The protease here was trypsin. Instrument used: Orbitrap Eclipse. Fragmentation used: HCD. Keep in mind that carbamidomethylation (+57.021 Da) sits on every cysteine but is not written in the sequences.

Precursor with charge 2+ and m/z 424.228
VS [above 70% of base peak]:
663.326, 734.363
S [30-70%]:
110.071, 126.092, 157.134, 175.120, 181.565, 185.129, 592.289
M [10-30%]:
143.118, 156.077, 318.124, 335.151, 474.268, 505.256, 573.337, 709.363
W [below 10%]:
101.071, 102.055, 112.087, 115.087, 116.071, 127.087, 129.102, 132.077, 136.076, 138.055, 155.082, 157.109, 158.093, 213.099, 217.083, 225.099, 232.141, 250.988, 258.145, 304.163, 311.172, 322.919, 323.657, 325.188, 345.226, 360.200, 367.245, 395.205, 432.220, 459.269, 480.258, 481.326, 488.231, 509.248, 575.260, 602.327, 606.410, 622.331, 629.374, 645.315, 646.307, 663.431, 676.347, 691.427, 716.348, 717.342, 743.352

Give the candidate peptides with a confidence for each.
IAASK[Acetyl]CR
Conf.: 0.99

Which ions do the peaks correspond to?
175.120	y1+
335.151	y2+
505.256	y3+
592.289	y4+
663.326	y5+
734.363	y6+
185.129	b2+
157.109	y1-H2O+
158.093	y1-NH3+
318.124	y2-NH3+
488.231	y3-NH3+
575.260	y4-NH3+
645.315	y5-H2O+
323.657	y5-NH3++
716.348	y6-H2O+
717.342	y6-NH3+
325.188	b4-H2O+
157.134	a2+
258.145	int(SK[Acetyl])
112.087	imm R-NH3
126.092	imm K(ac)-NH3
143.118	imm K(ac)

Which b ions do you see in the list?
b2.